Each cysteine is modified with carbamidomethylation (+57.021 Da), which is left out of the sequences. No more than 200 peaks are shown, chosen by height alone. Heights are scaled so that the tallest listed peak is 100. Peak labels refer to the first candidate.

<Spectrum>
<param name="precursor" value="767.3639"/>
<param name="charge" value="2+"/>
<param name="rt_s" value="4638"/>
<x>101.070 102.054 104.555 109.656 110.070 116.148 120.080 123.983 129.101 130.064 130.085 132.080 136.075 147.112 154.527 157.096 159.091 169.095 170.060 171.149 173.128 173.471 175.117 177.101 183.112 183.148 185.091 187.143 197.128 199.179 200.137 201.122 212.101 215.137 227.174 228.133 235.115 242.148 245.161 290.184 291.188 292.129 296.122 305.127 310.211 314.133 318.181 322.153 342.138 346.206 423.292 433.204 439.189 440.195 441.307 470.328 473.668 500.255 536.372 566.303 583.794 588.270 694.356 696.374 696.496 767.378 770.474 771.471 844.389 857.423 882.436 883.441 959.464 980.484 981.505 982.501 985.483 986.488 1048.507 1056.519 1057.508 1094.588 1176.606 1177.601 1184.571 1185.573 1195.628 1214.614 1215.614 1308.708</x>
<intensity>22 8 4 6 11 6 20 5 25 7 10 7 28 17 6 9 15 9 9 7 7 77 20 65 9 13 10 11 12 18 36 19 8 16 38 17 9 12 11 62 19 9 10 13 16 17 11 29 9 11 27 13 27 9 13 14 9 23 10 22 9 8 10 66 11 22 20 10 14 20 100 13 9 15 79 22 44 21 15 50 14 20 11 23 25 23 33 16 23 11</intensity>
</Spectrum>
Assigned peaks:
| m/z | ion |
|---|---|
| 175.117 | y1+ +R |
| 566.303 | y4+ +PFF |
| 694.356 | y5+ +Q |
| 857.423 | y6+ +Y |
| 985.483 | y8+ +GA |
| 1056.519 | y9+ +A |
| 1184.571 | y10+ +Q |
| 322.153 | a2+ |
| 101.070 | immonium Q |
| 120.080 | immonium F |
| 136.075 | immonium Y |
| 159.091 | immonium W |
| 986.488 | y8+ 13C |
| 1185.573 | y10+ 13C |
Candidate peptides:
1) WYQAGAYQPFFR (90%)
Modified residues: none; Formula: C76H96N18O17; Calculated mass: 1532.7201 Da; Share of listed intensity explained: 20%; Bonds covered: 7 of 11; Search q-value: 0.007; Observed mass: 1532.713 Da; Order taken from the database: W1-Y2, G5-A6, P9-F11
Probably mixed in: LLITIVGEPVPGGNR/2 at m/z 767.95, with b2+ 227.174, y5+ 500.255, y7+ 696.374, y9+ 882.436, y10+ 981.505, y11+ 1094.588, y12+ 1195.628, y13+ 1308.708

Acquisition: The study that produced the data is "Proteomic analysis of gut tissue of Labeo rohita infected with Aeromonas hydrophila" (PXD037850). Biological source: Labeo rohita. Sample details: material: intestine tissue; treatment: vehicle (PBS injection); time: 48 hours post infection. Protease used: trypsin. Recorded with HCD fragmentation (instrument: Orbitrap Fusion).